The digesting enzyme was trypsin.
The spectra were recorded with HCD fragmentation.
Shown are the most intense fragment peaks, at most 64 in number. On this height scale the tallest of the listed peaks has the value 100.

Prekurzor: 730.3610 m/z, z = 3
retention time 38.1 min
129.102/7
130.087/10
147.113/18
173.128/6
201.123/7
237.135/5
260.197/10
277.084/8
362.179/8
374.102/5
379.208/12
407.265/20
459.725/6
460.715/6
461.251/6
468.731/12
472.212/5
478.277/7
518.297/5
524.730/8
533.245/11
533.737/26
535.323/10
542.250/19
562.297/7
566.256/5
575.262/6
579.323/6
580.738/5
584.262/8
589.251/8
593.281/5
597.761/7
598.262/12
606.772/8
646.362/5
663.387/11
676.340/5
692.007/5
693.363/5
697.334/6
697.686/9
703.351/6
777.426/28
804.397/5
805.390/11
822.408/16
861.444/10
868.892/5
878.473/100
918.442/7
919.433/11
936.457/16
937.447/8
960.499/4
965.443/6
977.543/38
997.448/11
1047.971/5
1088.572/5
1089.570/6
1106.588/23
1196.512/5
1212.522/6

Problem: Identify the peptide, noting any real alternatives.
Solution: QLHVTNENM(ox)EVTNQQFLK, probability 99%

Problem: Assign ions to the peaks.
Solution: 147.113 = y1; 260.197 = y2; 407.265 = y3; 535.323 = y4; 663.387 = y5; 777.426 = y6; 878.473 = y7; 977.543 = y8; 1106.588 = y9; 379.208 = b3; 478.277 = b4; 579.323 = b5; 693.363 = b6; 822.408 = b7; 936.457 = b8; 468.731 = b8²⁺; 542.250 = b9²⁺; 1212.522 = b10; 606.772 = b10²⁺; 965.443 = b16²⁺; 129.102 = y1-H2O; 130.087 = y1-NH3; 518.297 = y4-NH3; 646.362 = y5-NH3; 861.444 = y7-NH3; 1088.572 = y9-H2O; 1089.570 = y9-NH3; 362.179 = b3-NH3; 461.251 = b4-NH3; 562.297 = b5-NH3; 676.340 = b6-NH3; 804.397 = b7-H2O; 805.390 = b7-NH3; 918.442 = b8-H2O; 919.433 = b8-NH3; 459.725 = b8-H2O²⁺; 533.245 = b9-H2O²⁺; 533.737 = b9-NH3²⁺; 597.761 = b10-H2O²⁺; 598.262 = b10-NH3²⁺; 173.128 = VT-CO internal; 201.123 = VT internal; 237.135 = HV internal; 277.084 = M(ox)E internal; 472.212 = TNQQ internal